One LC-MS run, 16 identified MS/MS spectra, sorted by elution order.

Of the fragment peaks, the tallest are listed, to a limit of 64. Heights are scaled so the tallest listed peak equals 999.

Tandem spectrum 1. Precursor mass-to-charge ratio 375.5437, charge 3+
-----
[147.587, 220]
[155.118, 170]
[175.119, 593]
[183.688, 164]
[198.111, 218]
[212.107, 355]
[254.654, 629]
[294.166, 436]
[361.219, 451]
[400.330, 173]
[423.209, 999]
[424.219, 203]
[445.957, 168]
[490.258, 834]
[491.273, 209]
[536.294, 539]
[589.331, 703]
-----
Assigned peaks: 175.119 [y1 +R] | 361.219 [y3 +SV] | 490.258 [y4 +E] | 589.331 [y5 +V] | 294.166 [b2 +RH] | 147.587 [b2++] | 423.209 [b3 +E] | 212.107 [b3++] | 536.294 [b4 +I]
Best match: RHEIVESVR
ID confidence: confident, 99%
Runners-up: none in contention
Precursor mass error: -0.5 ppm

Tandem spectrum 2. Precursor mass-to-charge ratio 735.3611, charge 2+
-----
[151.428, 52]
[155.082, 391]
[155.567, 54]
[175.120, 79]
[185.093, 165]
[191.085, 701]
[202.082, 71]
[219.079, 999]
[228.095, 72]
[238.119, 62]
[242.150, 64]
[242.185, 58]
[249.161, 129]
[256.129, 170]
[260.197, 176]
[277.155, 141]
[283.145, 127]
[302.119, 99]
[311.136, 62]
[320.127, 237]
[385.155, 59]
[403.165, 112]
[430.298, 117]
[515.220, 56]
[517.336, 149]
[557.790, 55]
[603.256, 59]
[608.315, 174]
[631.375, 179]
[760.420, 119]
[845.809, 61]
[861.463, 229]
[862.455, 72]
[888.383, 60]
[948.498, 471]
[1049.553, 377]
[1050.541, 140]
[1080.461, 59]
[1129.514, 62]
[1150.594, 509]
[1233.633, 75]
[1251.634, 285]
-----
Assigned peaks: 260.197 [y2 +LK] | 430.298 [y4 +GL] | 517.336 [y5 +S] | 631.375 [y6 +N] | 760.420 [y7 +E] | 861.463 [y8 +T] | 948.498 [y9 +S] | 1049.553 [y10 +T] | 1150.594 [y11 +T] | 1251.634 [y12 +T] | 219.079 [b2 +M[+15.9949]A] | 320.127 [b3 +T] | 242.185 [y2-H2O] | 1233.633 [y12-H2O] | 155.082 [b2-CH4SO] | 256.129 [b3-CH4SO] | 302.119 [b3-H2O] | 403.165 [b4-H2O] | 191.085 [a2] | 202.082 [int(NS)]
Best match: M[+15.9949]ATTTSTENSGLLK
ID confidence: confident, 99%
Runners-up: none in contention
Precursor mass error: -0.2 ppm

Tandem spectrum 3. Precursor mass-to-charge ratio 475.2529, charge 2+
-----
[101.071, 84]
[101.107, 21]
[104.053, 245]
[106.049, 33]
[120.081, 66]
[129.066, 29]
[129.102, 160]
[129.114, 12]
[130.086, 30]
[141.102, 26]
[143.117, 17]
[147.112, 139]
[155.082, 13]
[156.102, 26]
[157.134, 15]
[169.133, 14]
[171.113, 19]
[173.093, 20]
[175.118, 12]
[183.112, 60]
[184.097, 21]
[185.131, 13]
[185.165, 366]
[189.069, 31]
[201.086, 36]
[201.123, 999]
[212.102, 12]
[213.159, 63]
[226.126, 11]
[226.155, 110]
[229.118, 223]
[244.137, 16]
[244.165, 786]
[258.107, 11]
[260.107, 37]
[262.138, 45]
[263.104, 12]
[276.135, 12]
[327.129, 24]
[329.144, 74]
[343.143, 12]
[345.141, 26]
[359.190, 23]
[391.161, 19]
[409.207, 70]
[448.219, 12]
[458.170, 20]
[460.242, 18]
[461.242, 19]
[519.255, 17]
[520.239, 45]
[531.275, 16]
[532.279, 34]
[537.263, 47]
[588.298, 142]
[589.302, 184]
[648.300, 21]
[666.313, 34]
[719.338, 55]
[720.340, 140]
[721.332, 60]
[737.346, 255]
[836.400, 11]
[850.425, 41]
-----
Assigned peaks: 147.112 [y1 +K] | 262.138 [y2 +D] | 409.207 [y3 +F] | 537.263 [y4 +Q] | 666.313 [y5 +E] | 737.346 [y6 +A] | 850.425 [y7 +I] | 213.159 [b2 +VI] | 129.102 [y1-H2O] | 130.086 [y1-NH3] | 519.255 [y4-H2O] | 520.239 [y4-NH3] | 648.300 [y5-H2O] | 719.338 [y6-H2O] | 185.165 [a2] | 329.144 [int(AEQ)] | 391.161 [int(QFD)] | 101.071 [Imm-Q] | 101.107 [Imm-K] | 120.081 [Imm-F]
Best match: VIAEQFDK
ID confidence: confident, 99%
Runners-up: none in contention
Precursor mass error: -0.4 ppm
Looks chimeric with: DLMGATDPK (2+, m/z 474.23): 229.118 [b2] | 244.165 [y2] | 359.190 [y3] | 460.242 [y4] | 531.275 [y5] | 588.298 [y6]

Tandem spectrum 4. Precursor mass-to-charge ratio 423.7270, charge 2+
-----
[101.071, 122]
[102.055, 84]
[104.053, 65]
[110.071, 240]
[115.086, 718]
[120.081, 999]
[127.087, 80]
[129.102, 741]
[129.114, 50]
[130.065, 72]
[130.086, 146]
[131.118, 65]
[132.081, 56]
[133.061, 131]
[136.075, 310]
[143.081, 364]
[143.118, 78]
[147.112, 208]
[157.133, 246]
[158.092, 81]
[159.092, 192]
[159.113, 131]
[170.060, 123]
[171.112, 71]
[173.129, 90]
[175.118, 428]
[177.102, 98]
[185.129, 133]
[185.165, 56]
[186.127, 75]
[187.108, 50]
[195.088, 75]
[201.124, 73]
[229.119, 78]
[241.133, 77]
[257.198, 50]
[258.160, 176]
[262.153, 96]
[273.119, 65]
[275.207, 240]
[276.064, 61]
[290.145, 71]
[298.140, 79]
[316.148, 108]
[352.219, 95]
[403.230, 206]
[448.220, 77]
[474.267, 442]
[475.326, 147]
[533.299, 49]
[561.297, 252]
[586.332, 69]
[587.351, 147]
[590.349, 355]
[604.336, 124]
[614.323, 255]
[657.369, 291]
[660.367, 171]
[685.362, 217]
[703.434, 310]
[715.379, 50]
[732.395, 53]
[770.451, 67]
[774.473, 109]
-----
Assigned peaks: 175.118 [y1 +R] | 262.153 [y2 +S] | 448.220 [y4 +GE] | 561.297 [y5 +L] | 660.367 [y6 +V] | 158.092 [y1-NH3] | 258.160 [a2] | 102.055 [Imm-E] | 129.114 [Imm-R] | 159.092 [Imm-W]
Best match: WVLGESR
ID confidence: fairly confident, 90%
Runners-up: none in contention
Precursor mass error: -0.1 ppm

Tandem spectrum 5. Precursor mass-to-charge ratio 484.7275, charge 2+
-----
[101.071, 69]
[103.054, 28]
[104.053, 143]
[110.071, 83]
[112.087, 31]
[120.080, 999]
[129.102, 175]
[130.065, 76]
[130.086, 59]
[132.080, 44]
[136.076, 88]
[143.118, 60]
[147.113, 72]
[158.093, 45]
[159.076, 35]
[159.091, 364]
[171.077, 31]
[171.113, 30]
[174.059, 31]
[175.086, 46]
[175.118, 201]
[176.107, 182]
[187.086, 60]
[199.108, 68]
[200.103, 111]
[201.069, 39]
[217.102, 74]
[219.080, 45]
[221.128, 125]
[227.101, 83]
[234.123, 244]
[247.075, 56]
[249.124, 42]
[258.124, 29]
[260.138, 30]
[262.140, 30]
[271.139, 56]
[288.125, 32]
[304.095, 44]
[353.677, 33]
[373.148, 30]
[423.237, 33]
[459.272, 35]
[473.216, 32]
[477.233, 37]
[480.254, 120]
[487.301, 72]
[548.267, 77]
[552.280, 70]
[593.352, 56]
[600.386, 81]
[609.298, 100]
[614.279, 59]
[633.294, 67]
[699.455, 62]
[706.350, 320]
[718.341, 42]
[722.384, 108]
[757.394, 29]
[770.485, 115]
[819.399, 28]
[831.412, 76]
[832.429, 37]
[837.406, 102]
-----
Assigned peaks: 175.118 [y1 +R] | 423.237 [y3 +TF] | 552.280 [y4 +E] | 722.384 [y6 +GL] | 837.406 [y7 +D] | 247.075 [b2 +MD] | 304.095 [b3 +G] | 158.093 [y1-NH3] | 819.399 [y7-H2O] | 219.080 [a2] | 104.053 [Imm-M] | 112.087 [Imm-R-NH3] | 120.080 [Imm-F]
Best match: MDGLETFR
ID confidence: confident, 99%
Runners-up: none in contention
Precursor mass error: -3.0 ppm
Looks chimeric with: AQAVLAAIGR (2+, m/z 485.30): 200.103 [b2] | 271.139 [b3] | 487.301 [y5] | 600.386 [y6] | 699.455 [y7] | 770.485 [y8]

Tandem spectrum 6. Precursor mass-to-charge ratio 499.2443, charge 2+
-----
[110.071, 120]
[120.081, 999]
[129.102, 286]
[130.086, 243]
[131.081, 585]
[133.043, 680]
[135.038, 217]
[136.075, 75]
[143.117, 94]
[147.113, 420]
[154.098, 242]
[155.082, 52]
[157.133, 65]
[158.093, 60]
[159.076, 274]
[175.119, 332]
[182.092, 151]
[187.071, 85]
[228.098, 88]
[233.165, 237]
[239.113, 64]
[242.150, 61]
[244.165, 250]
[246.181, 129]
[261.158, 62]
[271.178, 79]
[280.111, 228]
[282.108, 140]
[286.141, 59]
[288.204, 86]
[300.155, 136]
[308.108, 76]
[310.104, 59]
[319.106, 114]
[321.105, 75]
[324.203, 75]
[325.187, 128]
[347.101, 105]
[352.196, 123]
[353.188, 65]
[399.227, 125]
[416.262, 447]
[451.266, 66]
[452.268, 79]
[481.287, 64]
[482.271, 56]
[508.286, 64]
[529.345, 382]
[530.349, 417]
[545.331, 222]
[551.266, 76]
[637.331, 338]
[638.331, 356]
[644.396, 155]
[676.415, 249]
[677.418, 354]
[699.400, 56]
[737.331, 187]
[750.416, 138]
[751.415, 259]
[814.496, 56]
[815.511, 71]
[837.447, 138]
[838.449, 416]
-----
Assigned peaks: 147.113 [y1 +K] | 244.165 [y2 +P] | 551.266 [y4 +C[+57.0215]F] | 737.331 [y6 +AD] | 261.158 [b2 +FL] | 129.102 [y1-H2O] | 130.086 [y1-NH3] | 233.165 [a2] | 300.155 [int(LAD)] | 347.101 [int(ADC[+57.0215])] | 120.081 [Imm-F] | 133.043 [Imm-C(cam)]
Best match: FLADC[+57.0215]FPK
ID confidence: fairly confident, 95%
Runners-up: none in contention
Precursor mass error: +0.2 ppm

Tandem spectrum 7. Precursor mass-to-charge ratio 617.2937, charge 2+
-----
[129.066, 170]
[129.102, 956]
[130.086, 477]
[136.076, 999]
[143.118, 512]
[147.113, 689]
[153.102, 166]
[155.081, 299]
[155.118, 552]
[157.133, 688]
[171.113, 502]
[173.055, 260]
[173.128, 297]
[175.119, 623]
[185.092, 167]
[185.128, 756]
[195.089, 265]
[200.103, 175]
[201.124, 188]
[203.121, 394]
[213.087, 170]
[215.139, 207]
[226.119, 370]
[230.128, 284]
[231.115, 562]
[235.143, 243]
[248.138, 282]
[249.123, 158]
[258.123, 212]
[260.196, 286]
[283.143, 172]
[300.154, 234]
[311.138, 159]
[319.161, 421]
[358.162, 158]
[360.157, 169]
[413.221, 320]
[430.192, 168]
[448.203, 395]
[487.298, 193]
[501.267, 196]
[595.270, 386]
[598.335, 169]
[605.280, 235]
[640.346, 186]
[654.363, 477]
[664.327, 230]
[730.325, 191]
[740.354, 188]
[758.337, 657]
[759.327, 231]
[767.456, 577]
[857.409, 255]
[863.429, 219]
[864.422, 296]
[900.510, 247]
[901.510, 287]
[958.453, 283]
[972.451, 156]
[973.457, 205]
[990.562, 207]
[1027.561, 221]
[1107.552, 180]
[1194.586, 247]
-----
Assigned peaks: 147.113 [y1 +K] | 319.161 [y3 +GD] | 448.203 [y4 +E] | 595.270 [y5 +F] | 758.337 [y6 +Y] | 857.409 [y7 +V] | 958.453 [y8 +T] | 972.451 [b8] | 129.102 [y1-H2O] | 130.086 [y1-NH3] | 430.192 [y4-H2O] | 258.123 [b2-H2O] | 360.157 [b3-NH3] | 248.138 [a2] | 136.076 [Imm-Y]
Best match: QFTVYFEGDK
ID confidence: confident, 99%
Runners-up: none in contention
Precursor mass error: +1.2 ppm

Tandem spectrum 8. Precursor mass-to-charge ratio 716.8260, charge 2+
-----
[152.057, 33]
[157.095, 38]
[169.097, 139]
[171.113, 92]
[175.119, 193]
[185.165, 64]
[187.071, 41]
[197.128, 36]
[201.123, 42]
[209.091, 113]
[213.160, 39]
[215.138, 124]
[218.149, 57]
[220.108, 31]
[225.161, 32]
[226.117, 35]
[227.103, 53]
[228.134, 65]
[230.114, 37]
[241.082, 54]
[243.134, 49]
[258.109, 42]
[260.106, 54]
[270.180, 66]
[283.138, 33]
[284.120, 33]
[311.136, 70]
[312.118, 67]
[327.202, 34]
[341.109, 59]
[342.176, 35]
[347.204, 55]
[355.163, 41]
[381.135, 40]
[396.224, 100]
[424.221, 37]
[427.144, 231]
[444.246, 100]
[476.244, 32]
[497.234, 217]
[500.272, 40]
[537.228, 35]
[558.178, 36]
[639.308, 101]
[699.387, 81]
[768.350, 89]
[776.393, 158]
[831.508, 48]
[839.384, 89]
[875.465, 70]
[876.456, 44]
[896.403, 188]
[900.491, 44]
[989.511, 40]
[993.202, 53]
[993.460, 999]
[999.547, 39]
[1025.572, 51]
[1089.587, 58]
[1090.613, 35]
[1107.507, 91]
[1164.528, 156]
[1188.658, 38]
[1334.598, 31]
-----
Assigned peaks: 776.393 [y6] | 875.465 [y7 +V] | 241.082 [b2 +[-17.0265]-QE] | 312.118 [b3 +A] | 427.144 [b4 +D] | 558.178 [b5 +M] | 500.272 [y4-NH3] | 284.120 [a3]
Best match: [-17.0265]-QEADMVC[+57.0215]VQELK
ID confidence: fairly confident, 90%
Runners-up: none in contention
Precursor mass error: +0.0 ppm

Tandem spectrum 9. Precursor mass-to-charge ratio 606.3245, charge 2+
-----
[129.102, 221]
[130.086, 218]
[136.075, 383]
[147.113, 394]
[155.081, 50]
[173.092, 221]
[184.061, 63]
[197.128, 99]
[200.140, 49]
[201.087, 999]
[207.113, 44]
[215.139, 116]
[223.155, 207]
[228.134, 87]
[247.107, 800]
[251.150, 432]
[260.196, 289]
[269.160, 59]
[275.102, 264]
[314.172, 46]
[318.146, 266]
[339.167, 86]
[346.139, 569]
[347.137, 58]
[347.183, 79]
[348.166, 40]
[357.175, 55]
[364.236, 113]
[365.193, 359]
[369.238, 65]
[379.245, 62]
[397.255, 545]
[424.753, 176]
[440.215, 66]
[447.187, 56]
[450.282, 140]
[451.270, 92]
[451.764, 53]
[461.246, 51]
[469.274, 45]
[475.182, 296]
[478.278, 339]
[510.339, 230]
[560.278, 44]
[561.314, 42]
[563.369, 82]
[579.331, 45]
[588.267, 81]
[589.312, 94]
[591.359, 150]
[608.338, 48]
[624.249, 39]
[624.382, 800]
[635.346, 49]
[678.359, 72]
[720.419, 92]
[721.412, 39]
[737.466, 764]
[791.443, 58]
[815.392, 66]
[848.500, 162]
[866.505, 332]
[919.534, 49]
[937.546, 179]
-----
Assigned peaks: 147.113 [y1 +K] | 260.196 [y2 +L] | 397.255 [y3 +H] | 510.339 [y4 +L] | 624.382 [y5 +N] | 737.466 [y6 +I] | 369.238 [y6++] | 866.505 [y7 +E] | 937.546 [y8 +A] | 469.274 [y8++] | 275.102 [b2 +[-17.0265]-QY] | 346.139 [b3 +A] | 475.182 [b4 +E] | 588.267 [b5 +I] | 815.392 [b7 +NL] | 129.102 [y1-H2O] | 130.086 [y1-NH3] | 379.245 [y3-H2O] | 848.500 [y7-H2O] | 424.753 [y7-H2O++] | 919.534 [y8-H2O] | 247.107 [a2] | 318.146 [a3] | 447.187 [a4] | 173.092 [int(AE-CO)] | 200.140 [int(IN-CO)] | 201.087 [int(AE)] | 223.155 [int(LH-CO)] | 228.134 [int(IN)] | 251.150 [int(LH)] | 314.172 [int(AEI)] | 339.167 [int(EIN-H2O)] | 357.175 [int(EIN)] | 364.236 [int(LHL)] | 365.193 [int(NLH)] | 478.278 [int(INLH)] | 136.075 [Imm-Y]
Best match: [-17.0265]-QYAEINLHLK
ID confidence: confident, 99%
Runners-up: none in contention
Precursor mass error: -0.1 ppm

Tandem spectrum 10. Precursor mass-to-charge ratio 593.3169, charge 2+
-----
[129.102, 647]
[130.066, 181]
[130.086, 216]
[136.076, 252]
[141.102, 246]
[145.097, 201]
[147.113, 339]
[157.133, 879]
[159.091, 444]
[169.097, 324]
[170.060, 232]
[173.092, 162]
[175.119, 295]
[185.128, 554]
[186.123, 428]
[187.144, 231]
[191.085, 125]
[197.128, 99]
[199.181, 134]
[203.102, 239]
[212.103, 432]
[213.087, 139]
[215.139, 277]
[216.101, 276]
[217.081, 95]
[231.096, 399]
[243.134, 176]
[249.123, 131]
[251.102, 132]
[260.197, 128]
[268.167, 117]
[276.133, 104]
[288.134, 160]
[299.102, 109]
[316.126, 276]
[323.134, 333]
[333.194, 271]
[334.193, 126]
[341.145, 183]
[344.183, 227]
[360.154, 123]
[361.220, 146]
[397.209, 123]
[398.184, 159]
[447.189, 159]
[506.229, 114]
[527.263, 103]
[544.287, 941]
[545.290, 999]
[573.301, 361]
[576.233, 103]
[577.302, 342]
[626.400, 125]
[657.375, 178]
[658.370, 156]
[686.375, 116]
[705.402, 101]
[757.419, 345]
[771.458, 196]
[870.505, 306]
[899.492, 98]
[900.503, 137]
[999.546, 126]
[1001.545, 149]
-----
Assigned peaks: 175.119 [y1 +R] | 361.220 [y3 +VS] | 573.301 [y5 +PD] | 686.375 [y6 +L] | 757.419 [y7 +A] | 870.505 [y8 +I] | 999.546 [y9 +E] | 316.126 [b2 +WE] | 288.134 [a2] | 159.091 [Imm-W]
Best match: WEIALPDVSR
ID confidence: confident, 99%
Runners-up: none in contention
Precursor mass error: +0.2 ppm

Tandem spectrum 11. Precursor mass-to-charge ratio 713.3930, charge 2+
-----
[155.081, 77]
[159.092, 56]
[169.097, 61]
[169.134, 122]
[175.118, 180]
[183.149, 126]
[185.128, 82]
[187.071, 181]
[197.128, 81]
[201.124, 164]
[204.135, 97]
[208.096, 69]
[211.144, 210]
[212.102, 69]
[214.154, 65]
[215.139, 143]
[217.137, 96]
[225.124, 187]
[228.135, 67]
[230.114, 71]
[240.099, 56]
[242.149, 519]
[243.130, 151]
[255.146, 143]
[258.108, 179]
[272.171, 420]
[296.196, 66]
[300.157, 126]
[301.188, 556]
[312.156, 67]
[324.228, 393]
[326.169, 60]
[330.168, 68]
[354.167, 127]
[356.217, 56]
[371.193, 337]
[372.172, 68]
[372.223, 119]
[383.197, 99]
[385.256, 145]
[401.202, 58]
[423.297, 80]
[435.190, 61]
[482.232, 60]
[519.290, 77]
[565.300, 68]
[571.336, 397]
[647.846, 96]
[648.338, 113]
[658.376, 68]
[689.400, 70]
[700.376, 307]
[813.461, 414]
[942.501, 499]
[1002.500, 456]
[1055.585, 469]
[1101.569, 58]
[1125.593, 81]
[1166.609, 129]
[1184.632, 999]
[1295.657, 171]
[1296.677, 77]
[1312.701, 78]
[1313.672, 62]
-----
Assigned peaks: 175.118 [y1 +R] | 272.171 [y2 +P] | 385.256 [y3 +L] | 571.336 [y4 +W] | 700.376 [y5 +E] | 813.461 [y6 +L] | 942.501 [y7 +E] | 1055.585 [y8 +L] | 1184.632 [y9 +E] | 1312.701 [y10 +Q] | 242.149 [b2 +IQ] | 371.193 [b3 +E] | 255.146 [y2-NH3] | 519.290 [y8-H2O++] | 1166.609 [y9-H2O] | 1295.657 [y10-NH3] | 647.846 [y10-H2O++] | 648.338 [y10-NH3++] | 225.124 [b2-NH3] | 354.167 [b3-NH3] | 214.154 [a2] | 183.149 [int(LP-CO)] | 211.144 [int(LP)] | 230.114 [int(QE-CO)] | 240.099 [int(QE-H2O)] | 258.108 [int(QE)] | 356.217 [int(LEL)] | 159.092 [Imm-W]
Best match: IQELELEWLPR
ID confidence: confident, 99%
Runners-up: none in contention
Precursor mass error: +3.6 ppm

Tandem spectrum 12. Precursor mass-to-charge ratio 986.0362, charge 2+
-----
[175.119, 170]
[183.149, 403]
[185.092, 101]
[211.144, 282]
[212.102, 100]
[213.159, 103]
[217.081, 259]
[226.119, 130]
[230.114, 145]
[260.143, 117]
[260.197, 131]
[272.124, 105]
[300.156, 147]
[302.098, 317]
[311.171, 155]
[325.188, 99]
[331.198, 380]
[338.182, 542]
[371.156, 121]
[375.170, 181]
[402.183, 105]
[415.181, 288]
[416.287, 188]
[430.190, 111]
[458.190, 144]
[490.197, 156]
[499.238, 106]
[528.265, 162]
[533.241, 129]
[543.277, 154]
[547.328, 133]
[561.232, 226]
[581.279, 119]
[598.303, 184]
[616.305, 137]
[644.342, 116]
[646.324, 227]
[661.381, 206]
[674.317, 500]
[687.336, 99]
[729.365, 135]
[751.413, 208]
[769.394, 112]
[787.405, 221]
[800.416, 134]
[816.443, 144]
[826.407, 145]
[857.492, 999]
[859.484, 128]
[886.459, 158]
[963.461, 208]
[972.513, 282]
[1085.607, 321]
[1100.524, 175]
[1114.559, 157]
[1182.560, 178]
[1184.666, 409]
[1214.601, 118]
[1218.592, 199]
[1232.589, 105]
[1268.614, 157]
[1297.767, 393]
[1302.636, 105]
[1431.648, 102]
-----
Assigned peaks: 260.197 [y2 +IK] | 416.287 [y4 +GV] | 547.328 [y5 +M] | 661.381 [y6 +N] | 857.492 [y8 +PV] | 972.513 [y9 +D] | 1085.607 [y10 +L] | 1184.666 [y11 +V] | 1297.767 [y12 +I] | 260.143 [b2 +MK] | 375.170 [b3 +D] | 490.197 [b4 +D] | 561.232 [b5 +A] | 674.317 [b6 +I] | 787.405 [b7 +I] | 886.459 [b8 +V] | 644.342 [y6-NH3] | 769.394 [b7-H2O] | 533.241 [a5] | 646.324 [a6] | 300.156 [int(DAI)] | 302.098 [int(DDA)] | 311.171 [int(PVN)] | 402.183 [int(VNMG)] | 415.181 [int(DDAI)] | 430.190 [int(KDDA)] | 499.238 [int(PVNMG)] | 598.303 [int(PVNMGV)]
Best match: MKDDAIIVLDPVNMGVIK
ID confidence: confident, 99%
Runners-up: none in contention
Precursor mass error: -0.1 ppm

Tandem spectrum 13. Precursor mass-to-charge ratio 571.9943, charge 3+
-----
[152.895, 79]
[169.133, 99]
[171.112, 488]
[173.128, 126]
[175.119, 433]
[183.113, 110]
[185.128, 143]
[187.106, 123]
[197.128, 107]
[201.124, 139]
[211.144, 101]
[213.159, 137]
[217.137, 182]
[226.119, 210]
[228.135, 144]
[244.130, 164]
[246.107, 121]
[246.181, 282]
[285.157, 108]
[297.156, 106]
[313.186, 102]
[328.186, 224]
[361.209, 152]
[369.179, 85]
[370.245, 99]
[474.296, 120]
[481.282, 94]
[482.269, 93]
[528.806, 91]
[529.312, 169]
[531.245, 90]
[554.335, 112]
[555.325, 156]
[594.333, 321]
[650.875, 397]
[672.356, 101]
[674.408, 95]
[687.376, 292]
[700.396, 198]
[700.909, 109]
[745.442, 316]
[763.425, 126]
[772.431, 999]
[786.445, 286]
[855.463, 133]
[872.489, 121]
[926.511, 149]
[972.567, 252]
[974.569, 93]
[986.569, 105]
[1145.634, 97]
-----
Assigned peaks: 175.119 [y1 +R] | 872.489 [y7] | 528.806 [y9++ +LA] | 594.333 [y10++ +M] | 650.875 [y11++ +L] | 700.396 [y12++ +V] | 772.431 [y14++ +GS] | 171.112 [b2 +GI] | 228.135 [b3 +G] | 555.325 [y4-H2O] | 855.463 [y7-NH3] | 926.511 [y8-NH3] | 763.425 [y14-H2O++] | 297.156 [b4-H2O] | 185.128 [int(LA)] | 187.106 [int(SV)] | 213.159 [int(VL)] | 226.119 [int(GSV-H2O)] | 244.130 [int(GSV)]
Best match: GIGSVLMLAALDELRR
ID confidence: confident, 99%
Runners-up: none in contention
Precursor mass error: +0.2 ppm

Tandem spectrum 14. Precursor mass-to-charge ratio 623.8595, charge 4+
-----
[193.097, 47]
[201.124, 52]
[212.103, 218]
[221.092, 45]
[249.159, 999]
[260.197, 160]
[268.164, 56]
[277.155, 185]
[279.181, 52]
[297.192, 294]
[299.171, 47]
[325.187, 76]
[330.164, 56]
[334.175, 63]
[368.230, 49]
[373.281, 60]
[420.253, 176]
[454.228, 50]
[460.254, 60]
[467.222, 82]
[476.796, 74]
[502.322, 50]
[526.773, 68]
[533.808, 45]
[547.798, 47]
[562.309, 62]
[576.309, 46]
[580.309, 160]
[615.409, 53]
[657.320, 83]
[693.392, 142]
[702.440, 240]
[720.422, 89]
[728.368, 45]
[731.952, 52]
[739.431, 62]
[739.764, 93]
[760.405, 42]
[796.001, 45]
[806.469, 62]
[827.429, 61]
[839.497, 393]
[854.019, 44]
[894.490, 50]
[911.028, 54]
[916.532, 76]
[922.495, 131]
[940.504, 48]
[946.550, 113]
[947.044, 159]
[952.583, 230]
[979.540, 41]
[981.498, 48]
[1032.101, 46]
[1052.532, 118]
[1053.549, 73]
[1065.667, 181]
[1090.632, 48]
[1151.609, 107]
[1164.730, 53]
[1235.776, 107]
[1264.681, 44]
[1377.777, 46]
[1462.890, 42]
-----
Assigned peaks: 260.197 [y2 +LK] | 373.281 [y3 +I] | 502.322 [y4 +E] | 615.409 [y5 +L] | 702.440 [y6 +S] | 839.497 [y7 +H] | 420.253 [y7++] | 952.583 [y8 +L] | 476.796 [y8++] | 1065.667 [y9 +I] | 1164.730 [y10 +V] | 1235.776 [y11 +A] | 1462.890 [y14 +GGI] | 731.952 [y14++] | 796.001 [y15++ +K] | 911.028 [y17++ +DD] | 946.550 [y18++ +A] | 720.422 [y21+++ +PGI] | 739.431 [y22+++ +G] | 277.155 [b2 +LY] | 334.175 [b3 +G] | 249.159 [a2] | 193.097 [int(YG-CO)] | 201.124 [int(SL)] | 212.103 [int(GPG)] | 221.092 [int(YG)] | 268.164 [int(PGI)] | 299.171 [int(GGIA)] | 325.187 [int(GPGI)] | 330.164 [int(SLE)] | 454.228 [int(PGIAD)] | 467.222 [int(HSLE)] | 739.764 [y22+++ isotope] | 947.044 [y18++ isotope]
Best match: LYGPGIADDKGGIAVILHSLEILK
ID confidence: confident, 99%
Runners-up: none in contention
Precursor mass error: +1.6 ppm

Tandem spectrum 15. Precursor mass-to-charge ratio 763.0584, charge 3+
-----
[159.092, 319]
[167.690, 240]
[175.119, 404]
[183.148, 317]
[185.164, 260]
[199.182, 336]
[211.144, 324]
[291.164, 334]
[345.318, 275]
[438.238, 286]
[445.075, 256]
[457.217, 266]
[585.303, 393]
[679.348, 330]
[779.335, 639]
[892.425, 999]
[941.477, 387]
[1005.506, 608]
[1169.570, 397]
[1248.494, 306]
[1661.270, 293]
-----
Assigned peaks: 291.164 [y3 +SGK] | 438.238 [y4 +F] | 585.303 [y5 +F] | 941.477 [y8 +DIQ] | 1169.570 [y10 +ID] | 779.335 [b6] | 892.425 [b7 +L] | 1005.506 [b8 +L]
Best match: YYHSLDLLLIDDIQFFSGK
ID confidence: fairly confident, 90%
Runners-up: none in contention
Precursor mass error: -1.7 ppm

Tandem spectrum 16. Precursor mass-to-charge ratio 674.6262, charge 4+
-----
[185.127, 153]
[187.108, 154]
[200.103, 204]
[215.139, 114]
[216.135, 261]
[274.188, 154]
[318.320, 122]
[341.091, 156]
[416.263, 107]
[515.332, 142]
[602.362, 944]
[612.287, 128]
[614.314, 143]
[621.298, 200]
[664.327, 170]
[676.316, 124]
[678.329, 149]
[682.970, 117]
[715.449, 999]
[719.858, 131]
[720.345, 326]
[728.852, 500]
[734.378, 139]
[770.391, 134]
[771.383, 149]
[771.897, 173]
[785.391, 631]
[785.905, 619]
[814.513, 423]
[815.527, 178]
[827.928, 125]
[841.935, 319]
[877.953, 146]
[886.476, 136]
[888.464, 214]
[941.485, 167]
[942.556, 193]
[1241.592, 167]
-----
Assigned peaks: 274.188 [y2 +VR] | 515.332 [y4 +QL] | 602.362 [y5 +S] | 715.449 [y6 +L] | 814.513 [y7 +V] | 942.556 [y8 +Q] | 216.135 [b2 +SK] | 664.327 [b13++] | 728.852 [b14++ +E] | 785.391 [b15++ +L] | 841.935 [b16++ +L] | 941.485 [b18++ +AQ] | 719.858 [b14-H2O++] | 720.345 [b14-NH3++] | 185.127 [int(LA)] | 200.103 [int(AQ)]
Best match: SKPGSAFTELHATELLAQVLSQLVR
ID confidence: fairly confident, 90%
Runners-up: none in contention
Precursor mass error: +1.9 ppm

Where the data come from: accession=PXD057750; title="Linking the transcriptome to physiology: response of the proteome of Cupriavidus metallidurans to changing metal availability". The sample derives from Cupriavidus metallidurans CH34. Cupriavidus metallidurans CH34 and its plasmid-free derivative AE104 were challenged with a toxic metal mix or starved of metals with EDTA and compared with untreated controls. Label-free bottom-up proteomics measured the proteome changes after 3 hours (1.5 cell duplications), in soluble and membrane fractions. Sample details: medium: Tris-buffered mineral salt medium with sodium gluconate. Enzymatic digestion was performed using trypsin. Spectra were acquired by HCD fragmentation; the instrument was Orbitrap Exploris 480.